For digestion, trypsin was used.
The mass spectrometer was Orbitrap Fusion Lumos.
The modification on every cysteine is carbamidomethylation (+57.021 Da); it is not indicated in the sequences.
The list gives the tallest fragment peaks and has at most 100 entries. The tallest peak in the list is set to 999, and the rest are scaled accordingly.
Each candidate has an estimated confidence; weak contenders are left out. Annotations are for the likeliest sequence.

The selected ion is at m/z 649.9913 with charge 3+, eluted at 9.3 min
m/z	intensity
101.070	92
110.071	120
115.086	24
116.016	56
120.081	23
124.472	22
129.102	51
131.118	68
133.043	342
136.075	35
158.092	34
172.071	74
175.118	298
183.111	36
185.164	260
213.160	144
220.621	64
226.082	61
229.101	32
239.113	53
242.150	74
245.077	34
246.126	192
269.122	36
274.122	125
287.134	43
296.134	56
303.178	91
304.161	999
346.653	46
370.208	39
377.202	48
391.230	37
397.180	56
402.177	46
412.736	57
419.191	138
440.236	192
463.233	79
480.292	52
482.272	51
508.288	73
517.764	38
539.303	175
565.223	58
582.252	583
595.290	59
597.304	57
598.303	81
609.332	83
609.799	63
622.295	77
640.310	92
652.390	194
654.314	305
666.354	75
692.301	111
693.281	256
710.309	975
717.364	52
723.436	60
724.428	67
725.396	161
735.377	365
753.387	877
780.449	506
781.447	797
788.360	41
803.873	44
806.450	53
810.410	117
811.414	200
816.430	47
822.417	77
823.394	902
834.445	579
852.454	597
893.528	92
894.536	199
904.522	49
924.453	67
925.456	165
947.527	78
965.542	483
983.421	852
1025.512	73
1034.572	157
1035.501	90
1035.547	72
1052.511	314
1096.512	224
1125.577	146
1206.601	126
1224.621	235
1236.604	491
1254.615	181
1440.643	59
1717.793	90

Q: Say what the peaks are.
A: 101.07 imm(Q), 110.07 imm(H), 133.04 imm(C(cam)), 136.08 imm(Y), 158.09 y1-NH3, 175.12 y1, 185.16 a2, 213.16 b2, 239.11 int. HT, 242.15 int. LQ, 245.08 int. DE, 246.13 int. LC-CO, 274.12 int. LC, 287.13 y2-NH3, 296.13 int. TGH, 304.16 y2, 346.65 y5-H2O(2+), 377.20 b8(2+), 397.18 int. TGHT, 419.19 y3, 480.29 a5, 508.29 b5, 565.22 y4-NH3, 582.25 y4, 598.30 y9(2+), 609.33 b6, 666.35 b7, 692.30 y5-H2O, 693.28 y5-NH3, 710.31 y5, 725.40 a8, 735.38 b8-H2O, 753.39 b8, 823.39 y6, 834.45 b9-H2O, 852.45 b9, 947.53 b10-H2O, 965.54 b10, 983.42 y7, 1096.51 y8, 1125.58 b11, 1717.79 y15-H2O

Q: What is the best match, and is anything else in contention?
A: VLTGHTGSVLCLQYDER, probability 0.99

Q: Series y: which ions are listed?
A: y1, y2, y3, y4, y5, y6, y7, y8 and y9.

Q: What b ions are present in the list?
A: b2, b5, b6, b7, b8, b9, b10 and b11.

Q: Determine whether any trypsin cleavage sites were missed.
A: It has none.